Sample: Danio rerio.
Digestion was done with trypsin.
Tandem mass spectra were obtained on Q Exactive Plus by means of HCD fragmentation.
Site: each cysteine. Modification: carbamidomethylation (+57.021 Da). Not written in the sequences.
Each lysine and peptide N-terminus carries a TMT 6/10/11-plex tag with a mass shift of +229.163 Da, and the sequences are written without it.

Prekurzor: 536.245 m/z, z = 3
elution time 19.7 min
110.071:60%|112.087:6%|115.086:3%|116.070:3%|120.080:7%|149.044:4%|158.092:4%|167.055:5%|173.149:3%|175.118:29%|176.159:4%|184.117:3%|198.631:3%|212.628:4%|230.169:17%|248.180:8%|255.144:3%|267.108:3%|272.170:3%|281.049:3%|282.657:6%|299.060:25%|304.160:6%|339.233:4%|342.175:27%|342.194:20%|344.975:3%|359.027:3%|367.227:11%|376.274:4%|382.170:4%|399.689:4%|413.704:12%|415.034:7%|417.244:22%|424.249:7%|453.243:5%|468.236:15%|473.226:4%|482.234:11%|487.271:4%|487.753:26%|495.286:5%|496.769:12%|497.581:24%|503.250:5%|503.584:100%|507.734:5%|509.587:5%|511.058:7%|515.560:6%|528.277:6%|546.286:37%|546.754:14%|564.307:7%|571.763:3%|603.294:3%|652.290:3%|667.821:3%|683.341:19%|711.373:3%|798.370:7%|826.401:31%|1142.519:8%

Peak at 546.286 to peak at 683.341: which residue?
Delta = 137.055; match: histidine (H) (residue mass 137.059).

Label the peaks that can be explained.
110.071 imm. H; 112.087 imm. R-NH3; 120.080 imm. F; 158.092 y1-NH3+; 175.118 y1+; 184.117 b1++; 212.628 b2++; 230.169 cleaved tag; 267.108 int. HE; 282.657 b4-H3PO4++; 304.160 y2+; 339.233 a1+; 342.175 y5++; 367.227 b1+; 399.689 y6++; 413.704 b6-H3PO4++; 417.244 y3+; 424.249 b2+; 473.226 y7++; 482.234 b7-H3PO4++; 495.286 b3+; 503.584 parent-H3PO4+++; 507.734 y8-H3PO4++; 528.277 y4-H2O+; 546.286 y4+; 546.754 b8-H3PO4++; 564.307 b4-H3PO4+; 571.763 y10-H3PO4++; 603.294 b9-H3PO4++; 652.290 b9++; 667.821 b10-H3PO4++; 683.341 y5+; 711.373 b5-H3PO4+; 798.370 y6+; 826.401 b6-H3PO4+; 1142.519 y10-H3PO4+

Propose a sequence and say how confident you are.
HGAS(+79.97)FDHELER
Assignment confidence: secure
Also possible: nothing close

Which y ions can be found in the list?
y1, y2, y3, y4, y5, y6 and y7.